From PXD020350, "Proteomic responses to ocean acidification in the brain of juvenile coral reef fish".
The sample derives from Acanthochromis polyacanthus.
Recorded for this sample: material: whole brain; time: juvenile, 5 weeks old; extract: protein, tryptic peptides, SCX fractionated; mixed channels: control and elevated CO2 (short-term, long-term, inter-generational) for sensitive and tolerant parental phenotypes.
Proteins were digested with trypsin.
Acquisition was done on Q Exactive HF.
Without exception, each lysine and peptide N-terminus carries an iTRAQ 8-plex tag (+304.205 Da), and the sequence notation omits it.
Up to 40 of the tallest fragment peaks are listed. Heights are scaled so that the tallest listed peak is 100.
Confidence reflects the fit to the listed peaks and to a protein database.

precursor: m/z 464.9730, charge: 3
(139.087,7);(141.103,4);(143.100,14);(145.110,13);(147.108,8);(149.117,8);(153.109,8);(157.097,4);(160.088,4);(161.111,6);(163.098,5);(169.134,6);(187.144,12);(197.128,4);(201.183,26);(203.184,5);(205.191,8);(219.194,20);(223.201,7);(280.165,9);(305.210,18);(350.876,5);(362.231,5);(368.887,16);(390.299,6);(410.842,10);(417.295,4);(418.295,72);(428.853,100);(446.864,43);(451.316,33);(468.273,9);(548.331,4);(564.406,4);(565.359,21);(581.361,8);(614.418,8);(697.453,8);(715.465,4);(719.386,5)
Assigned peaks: 451.316 [y1] | 565.359 [y2] | 418.295 [b1] | 614.418 [b3] | 715.465 [b4] | 548.331 [y2-17] | 697.453 [b4-18] | 390.299 [a1] | 305.210 [intact tag]
Rank 1: LPVTINK (almost certain, 99%)
PTMs: only the fixed ones | Elemental formula: C50[13C]14H113N15[15N]2O16 | Calculated mass: 1391.8962 Da | Precursor error: +0.7 ppm | Backbone bonds with an ion: 5 of 6 | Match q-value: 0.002 | From protein: AP-2 complex subunit alpha (A0A3Q1FPB4) | Position in protein: 817-823 | Taxon: Acanthochromis polyacanthus | Residues whose order the peaks leave open: P2-V3